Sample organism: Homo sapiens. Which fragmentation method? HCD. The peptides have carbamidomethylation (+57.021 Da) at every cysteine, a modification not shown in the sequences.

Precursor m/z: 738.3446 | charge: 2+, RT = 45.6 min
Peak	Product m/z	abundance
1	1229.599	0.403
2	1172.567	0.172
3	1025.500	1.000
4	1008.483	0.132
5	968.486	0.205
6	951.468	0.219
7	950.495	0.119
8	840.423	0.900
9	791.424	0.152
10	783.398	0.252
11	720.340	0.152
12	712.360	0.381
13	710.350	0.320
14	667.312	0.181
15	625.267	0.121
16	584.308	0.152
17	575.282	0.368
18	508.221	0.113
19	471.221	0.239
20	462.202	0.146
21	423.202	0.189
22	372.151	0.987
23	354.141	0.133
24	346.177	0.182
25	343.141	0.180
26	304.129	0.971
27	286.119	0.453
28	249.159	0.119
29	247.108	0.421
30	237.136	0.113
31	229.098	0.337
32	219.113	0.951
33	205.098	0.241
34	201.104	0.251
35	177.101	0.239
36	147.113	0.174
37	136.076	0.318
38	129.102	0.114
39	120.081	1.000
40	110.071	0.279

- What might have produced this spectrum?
  [Acetyl]-GFGFGQGAGALVHSE
Conf.: 99%

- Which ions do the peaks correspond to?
    120.081 immonium F
  1025.500 y11+
  372.151 y3+
  304.129 b3+
  219.113 a2+
  840.423 y9+
  286.119 b3-H2O+
  247.108 b2+
  1229.599 y13+
  712.360 y7+
  229.098 b2-H2O+
  110.071 immonium H
  783.398 y8+
  205.098 int(FG)
  471.221 y4+
  177.101 int(FG-CO)
  951.468 y10-NH3+
  968.486 y10+
  1172.567 y12+
  584.308 y5+
  354.141 y3-H2O+
  1008.483 y11-NH3+
  237.136 int(VH)
  508.221 b5+

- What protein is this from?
  Cysteine and glycine-rich protein 1 (CSRP1, P21291), residues 179 to 193.

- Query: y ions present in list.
  y3, y4, y5, y7, y8, y9, y10, y11, y12 and y13.

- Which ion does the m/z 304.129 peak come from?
  Assignment for m/z 304.129: b3+, i.e. the first 3 residues (GFG), charge 1+.

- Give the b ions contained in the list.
  b2, b3 and b5.